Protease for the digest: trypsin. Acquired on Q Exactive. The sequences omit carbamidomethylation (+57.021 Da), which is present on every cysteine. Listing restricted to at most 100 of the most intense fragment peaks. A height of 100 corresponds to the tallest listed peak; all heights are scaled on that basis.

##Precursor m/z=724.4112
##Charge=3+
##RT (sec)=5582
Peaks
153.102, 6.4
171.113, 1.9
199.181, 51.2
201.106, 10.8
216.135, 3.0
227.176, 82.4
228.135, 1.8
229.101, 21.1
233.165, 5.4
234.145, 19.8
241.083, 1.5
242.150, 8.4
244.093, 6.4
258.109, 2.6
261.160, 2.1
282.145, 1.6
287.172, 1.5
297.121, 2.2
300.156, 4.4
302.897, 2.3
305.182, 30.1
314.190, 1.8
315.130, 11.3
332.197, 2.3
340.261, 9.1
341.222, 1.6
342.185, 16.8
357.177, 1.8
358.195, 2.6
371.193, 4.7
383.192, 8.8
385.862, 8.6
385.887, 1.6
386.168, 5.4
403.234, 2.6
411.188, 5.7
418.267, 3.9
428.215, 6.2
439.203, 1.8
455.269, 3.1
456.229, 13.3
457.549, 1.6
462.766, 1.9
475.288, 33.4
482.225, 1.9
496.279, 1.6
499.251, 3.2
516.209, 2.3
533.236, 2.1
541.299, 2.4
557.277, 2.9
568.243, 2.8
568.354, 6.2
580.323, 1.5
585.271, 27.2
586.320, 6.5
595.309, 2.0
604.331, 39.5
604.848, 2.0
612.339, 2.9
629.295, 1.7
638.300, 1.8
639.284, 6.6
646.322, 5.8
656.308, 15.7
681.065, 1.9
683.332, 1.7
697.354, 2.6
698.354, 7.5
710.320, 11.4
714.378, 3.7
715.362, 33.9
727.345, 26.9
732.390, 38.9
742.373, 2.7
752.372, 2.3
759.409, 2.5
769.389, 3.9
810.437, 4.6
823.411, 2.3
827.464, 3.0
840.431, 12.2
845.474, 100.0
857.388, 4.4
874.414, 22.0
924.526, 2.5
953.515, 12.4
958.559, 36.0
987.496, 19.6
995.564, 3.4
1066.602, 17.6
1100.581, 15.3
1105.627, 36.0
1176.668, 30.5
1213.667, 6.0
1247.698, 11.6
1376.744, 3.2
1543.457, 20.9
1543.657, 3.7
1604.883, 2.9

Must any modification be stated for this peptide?
None.

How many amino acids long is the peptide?
It contains 20 residues.

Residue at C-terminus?
Lysine [K].

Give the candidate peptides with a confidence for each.
ILIPMINEAAFILQEGIASK
ID confidence: 0.99

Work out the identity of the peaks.
171.11	int. GI
199.18	a2+
201.11	int. PM-CO
216.14	y2-H2O+
227.18	b2+
228.14	int. IN
229.10	int. PM
233.17	int. FI-CO
234.15	y2+
242.15	int. LQ
244.09	int. NE
258.11	int. QE
261.16	int. FI
282.15	int. EGI-H2O
287.17	y3-H2O+
297.12	int. NEA-H2O
300.16	int. EGI
305.18	y3+
315.13	int. NEA
332.20	int. AFI
340.26	b3+
342.19	int. IPM
357.18	int. INE
371.19	int. LQE
386.17	int. NEAA
403.23	int. AAFI
418.27	y4+
428.22	int. INEA
455.27	int. LIPM
456.23	int. PMIN
475.29	y5+
568.35	b5+
580.32	y11-NH3++
585.27	int. PMINE
586.32	y6-H2O+
604.33	y6+
656.31	int. PMINEA
714.38	y7-H2O+
715.36	y7-NH3+
732.39	y7+
827.46	y8-H2O+
845.47	y8+
924.53	b8+
958.56	y9+
995.56	b9+
1066.60	b10+
1105.63	y10+
1176.67	y11+
1213.67	b11+
1247.70	y12+
1376.74	y13+

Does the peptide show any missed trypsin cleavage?
None present.

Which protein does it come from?
3-hydroxybutyryl-CoA dehydrogenase (hbd, A0A0B7GU11, Treponema phagedenis), residues 187 to 206.

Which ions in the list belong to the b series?
b2, b3, b5, b8, b9, b10 and b11.